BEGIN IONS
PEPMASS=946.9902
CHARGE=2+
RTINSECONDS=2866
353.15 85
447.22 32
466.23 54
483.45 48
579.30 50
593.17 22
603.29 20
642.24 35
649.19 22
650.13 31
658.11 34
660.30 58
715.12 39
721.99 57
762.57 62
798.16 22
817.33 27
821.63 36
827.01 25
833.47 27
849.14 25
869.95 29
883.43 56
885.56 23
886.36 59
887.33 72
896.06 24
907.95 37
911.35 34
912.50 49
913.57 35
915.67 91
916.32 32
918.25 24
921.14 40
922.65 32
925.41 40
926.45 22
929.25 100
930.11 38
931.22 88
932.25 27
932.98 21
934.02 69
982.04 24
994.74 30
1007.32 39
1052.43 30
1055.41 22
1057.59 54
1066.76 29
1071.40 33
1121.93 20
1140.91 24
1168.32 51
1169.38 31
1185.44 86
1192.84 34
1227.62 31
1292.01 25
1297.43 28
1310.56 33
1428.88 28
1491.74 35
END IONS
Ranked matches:
#1 (-17.03)-QLQLLENQGPEKEEVR (confidence 90%)
Mods: cyclisation to pyroglutamate on the N-terminus
Formula: C81H133N23O29
Theoretical neutral mass: 1891.9640 Da
Error: +1.0 ppm
Intensity explained: 19%
Protein: Msx2-interacting protein (Spen, Q62504)
Species: Mus musculus
Measured neutral mass: 1891.966 Da
Residues the ladder does not order: Q1-Q3, Q8-G9, P10-E11, K12-R16
Fragment matches: 1185.44 y10; 353.15 b3; 886.36 y7; 660.30 y5; 466.23 b4; 579.30 b5; 1007.32 b9; 1071.40 y9; 593.17 y10++

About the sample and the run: The sample derives from Mus musculus. Experimental condition: strain: male embryonic stem cells, Xist-TetOP; material: differentiating embryonic stem cells; treatment: doxycycline (Xist induction); dose: 1.5 µg/ml; time: day 3 of differentiation; medium: LIF withdrawal differentiation medium (DMEM, 10% FBS); extract: Xist ChIRP pull-down, SDS-PAGE separated. The sample was digested using trypsin. Instrument | LTQ Orbitrap Velos. Fragment m/z values are accurate only to about 0.5.